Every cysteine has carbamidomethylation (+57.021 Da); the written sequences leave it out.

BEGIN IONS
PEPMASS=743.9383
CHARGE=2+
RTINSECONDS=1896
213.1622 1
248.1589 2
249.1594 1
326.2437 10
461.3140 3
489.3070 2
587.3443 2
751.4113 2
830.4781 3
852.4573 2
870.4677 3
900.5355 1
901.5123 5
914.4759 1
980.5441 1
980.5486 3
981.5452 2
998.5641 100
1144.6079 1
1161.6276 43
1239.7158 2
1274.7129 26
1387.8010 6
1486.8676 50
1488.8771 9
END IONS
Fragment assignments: {"998.56": "y_9", "1486.87": "parent", "1161.63": "y_10", "1274.71": "y_11", "326.24": "b_3", "1387.80": "y_12", "901.51": "y_8", "830.48": "y_7", "980.55": "b_9-NH3", "461.31": "a_4", "1239.72": "b_11", "981.55": "y_9-NH3", "587.34": "y_5", "248.16": "y_2", "489.31": "b_4", "1144.61": "y_10-NH3", "213.16": "b_2", "900.54": "b_8"}
Proposed peptide: VIIYPASRPLETK [very high, 99%]
PTMs: none; Theoretical neutral mass: 1485.8555 Da; Precursor error: +4.4 ppm; Matched intensity: 93%; Neutral mass: 1485.862 Da

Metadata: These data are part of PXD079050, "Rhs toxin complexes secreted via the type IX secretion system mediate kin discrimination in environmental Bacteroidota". The sample was taken from Chryseobacterium nematophagum. Recorded for this sample: material: culture supernatant (secreted proteins); time: overnight culture; extract: TCA precipitation. Peptides were generated by digestion with trypsin. Instrument for these spectra: timsTOF HT.